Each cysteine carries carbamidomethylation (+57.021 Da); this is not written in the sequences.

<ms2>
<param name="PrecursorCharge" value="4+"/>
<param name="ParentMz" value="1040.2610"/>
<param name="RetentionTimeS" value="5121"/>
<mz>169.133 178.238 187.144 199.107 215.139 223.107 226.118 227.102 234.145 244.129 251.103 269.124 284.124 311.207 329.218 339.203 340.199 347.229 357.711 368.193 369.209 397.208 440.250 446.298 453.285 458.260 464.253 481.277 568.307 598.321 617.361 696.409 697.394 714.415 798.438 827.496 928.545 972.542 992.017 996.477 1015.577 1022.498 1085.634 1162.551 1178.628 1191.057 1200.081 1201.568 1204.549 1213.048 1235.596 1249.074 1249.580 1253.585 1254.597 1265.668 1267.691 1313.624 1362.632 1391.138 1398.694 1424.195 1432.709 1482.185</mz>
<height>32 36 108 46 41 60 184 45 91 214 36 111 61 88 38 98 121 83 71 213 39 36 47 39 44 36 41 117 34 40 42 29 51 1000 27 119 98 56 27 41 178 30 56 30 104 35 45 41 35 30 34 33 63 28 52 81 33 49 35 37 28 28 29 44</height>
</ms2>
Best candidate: AATITGTLSRIS[Phospho]LNDDEEEKGTNPEGLSYSTLPGNVISK 0.55; else AATITGTLSRISLNDDEEEKGT[Phospho]NPEGLSYSTLPGNVISK 0.20; else AATITGTLS[Phospho]RISLNDDEEEKGTNPEGLSYSTLPGNVISK 0.10; else AATITGT[Phospho]LSRISLNDDEEEKGTNPEGLSYSTLPGNVISK 0.05
What each peak is (top candidate):
199.107,internal-PE-CO
215.139,y4-NH3 2+
223.107,internal-SY-CO
226.118,b3-H2O
227.102,internal-PE
234.145,y2
244.129,b3
251.103,internal-SY
269.124,internal-PGN
284.124,internal-PEG
329.218,y3-H2O
339.203,b4-H2O
347.229,y3
357.711,y7 2+
368.193,internal-PGNV
397.208,internal-PEGL
440.250,b5-H2O
446.298,y4
458.260,b5
481.277,internal-PGNVI
568.307,internal-PGNVIS
598.321,b7-H2O
617.361,y6
696.409,y7-H2O
697.394,y7-NH3
714.415,y7
798.438,b9-H2O
827.496,y8
928.545,y9
972.542,b10
1015.577,y10
1022.498,y38 4+
1085.634,b11
1200.081,b23-H3PO4 2+
1235.596,b12-NH3
1249.074,b23 2+
1249.580,b23 2+ isotope
1265.668,y12
1482.185,b28-NH3 2+

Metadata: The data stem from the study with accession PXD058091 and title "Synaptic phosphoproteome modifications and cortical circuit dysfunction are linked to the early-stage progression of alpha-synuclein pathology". Species sampled: Mus musculus. Recorded for this sample: strain: C57; material: sensorimotor cortex homogenate; treatment: monomeric alpha-synuclein (control); time: 3 months post-injection; extract: phosphopeptide enrichment (PolyMAC). Cleavage enzyme: trypsin. Setup: Orbitrap Fusion Lumos, HCD.